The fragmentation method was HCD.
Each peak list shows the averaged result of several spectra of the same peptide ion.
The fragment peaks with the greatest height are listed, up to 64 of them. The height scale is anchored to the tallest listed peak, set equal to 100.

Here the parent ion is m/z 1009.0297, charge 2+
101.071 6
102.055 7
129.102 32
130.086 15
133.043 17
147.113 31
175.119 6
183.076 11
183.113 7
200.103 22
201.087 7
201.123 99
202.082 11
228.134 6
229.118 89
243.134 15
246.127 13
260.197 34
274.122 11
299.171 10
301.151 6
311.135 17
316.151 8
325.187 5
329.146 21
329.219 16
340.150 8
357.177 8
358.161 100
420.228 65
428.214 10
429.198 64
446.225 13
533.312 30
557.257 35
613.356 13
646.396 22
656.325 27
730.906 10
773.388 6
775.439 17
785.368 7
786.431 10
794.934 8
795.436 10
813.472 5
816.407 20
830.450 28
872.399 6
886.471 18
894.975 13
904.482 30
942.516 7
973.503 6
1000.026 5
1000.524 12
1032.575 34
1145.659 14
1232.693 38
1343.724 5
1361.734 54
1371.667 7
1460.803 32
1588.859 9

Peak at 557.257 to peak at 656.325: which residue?
That is a gap of 99.068, so it matches valine (V) (residue mass 99.068).

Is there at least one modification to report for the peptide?
Yes: carbamidomethylation on C15.

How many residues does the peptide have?
A total of 17 residues.

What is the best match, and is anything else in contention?
DLEAQVESLKEELLC[+57.0215]LK
Probability correct: 99%
Not ruled out: none in contention

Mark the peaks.
m/z 101.071: immonium Q
m/z 102.055: immonium E
m/z 129.102: y1-H2O
m/z 130.086: y1-NH3
m/z 133.043: immonium C(cam)
m/z 147.113: y1
m/z 183.076: int EA-H2O
m/z 200.103: int AQ
m/z 201.087: int EA
m/z 201.123: a2
m/z 228.134: int QV
m/z 229.118: b2
m/z 243.134: int LE
m/z 246.127: int LC[+57.0215]-CO
m/z 260.197: y2
m/z 274.122: int LC[+57.0215]
m/z 299.171: int AQV
m/z 311.135: int EAQ-H2O
m/z 316.151: int VES
m/z 329.146: int EAQ
m/z 329.219: int SLK
m/z 340.150: b3-H2O
m/z 357.177: int QVE
m/z 358.161: b3
m/z 420.228: y3
m/z 428.214: int EAQV
m/z 429.198: b4
m/z 533.312: y4
m/z 557.257: b5
m/z 646.396: y5
m/z 656.325: b6
m/z 730.906: y12++
m/z 775.439: y6
m/z 785.368: b7
m/z 794.934: y13++
m/z 795.436: y13++ 13C
m/z 830.450: y14++
m/z 872.399: b8
m/z 886.471: y7-H2O
m/z 894.975: y15++
m/z 904.482: y7
m/z 942.516: y16-H2O++
m/z 1000.026: p-H2O++
m/z 1000.524: p-NH3++
m/z 1032.575: y8
m/z 1145.659: y9
m/z 1232.693: y10
m/z 1343.724: y11-H2O
m/z 1361.734: y11
m/z 1371.667: b12
m/z 1460.803: y12
m/z 1588.859: y13

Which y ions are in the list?
y1, y2, y3, y4, y5, y6, y7, y8, y9, y10, y11, y12, y13, y14 and y15.

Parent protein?
Keratin, type I cuticular Ha1 (KRT31, Q15323), residues 175 to 191; it is shared, with other genes numbering 2.

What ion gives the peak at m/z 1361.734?
m/z 1361.734 corresponds to y11, i.e. the last 11 residues (ESLKEELLCLK), charge 1+.